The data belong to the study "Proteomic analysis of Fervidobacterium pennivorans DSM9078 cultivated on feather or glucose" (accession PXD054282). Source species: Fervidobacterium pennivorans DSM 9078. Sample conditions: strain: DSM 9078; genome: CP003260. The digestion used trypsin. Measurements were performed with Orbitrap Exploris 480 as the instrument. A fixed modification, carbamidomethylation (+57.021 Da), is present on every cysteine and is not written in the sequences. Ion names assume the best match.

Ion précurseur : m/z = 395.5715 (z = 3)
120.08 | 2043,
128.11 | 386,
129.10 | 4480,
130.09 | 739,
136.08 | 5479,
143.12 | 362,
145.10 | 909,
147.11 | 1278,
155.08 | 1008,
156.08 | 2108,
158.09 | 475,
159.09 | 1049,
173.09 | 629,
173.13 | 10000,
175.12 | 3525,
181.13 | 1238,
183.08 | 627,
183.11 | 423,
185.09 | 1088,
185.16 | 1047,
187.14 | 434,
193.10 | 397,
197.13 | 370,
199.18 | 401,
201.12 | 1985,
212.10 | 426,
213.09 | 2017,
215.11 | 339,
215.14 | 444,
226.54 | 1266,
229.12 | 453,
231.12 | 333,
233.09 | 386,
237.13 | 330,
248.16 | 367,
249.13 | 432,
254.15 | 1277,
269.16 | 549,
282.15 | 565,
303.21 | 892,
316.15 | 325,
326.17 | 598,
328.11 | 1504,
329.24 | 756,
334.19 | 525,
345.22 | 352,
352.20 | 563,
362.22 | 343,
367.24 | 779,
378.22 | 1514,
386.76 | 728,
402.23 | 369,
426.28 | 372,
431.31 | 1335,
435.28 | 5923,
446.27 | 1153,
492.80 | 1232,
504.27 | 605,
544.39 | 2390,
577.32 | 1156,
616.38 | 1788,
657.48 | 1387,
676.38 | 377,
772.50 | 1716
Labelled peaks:
- 175.12: y1 +R
- 303.21: y2 +K
- 431.31: y3 +K
- 544.39: y4 +L
- 657.48: y5 +I
- 329.24: y5++
- 772.50: y6 +D
- 386.76: y6++
- 435.28: y7++ +P
- 492.80: y8++ +D
- 201.12: b2 +SL
- 316.15: b3 +D
- 158.09: y1-NH3
- 426.28: y7-H2O++
- 183.11: b2-H2O
- 173.13: a2
- 185.09: int DP-CO
- 213.09: int DP
- 229.12: int LD
- 326.17: int LDP
- 328.11: int DPD
Best hit: SLDPDILKKR
How sure: 0.50
Next best: SLDPDIIKKR - 0.50
Precursor neutral mass: 1183.693 Da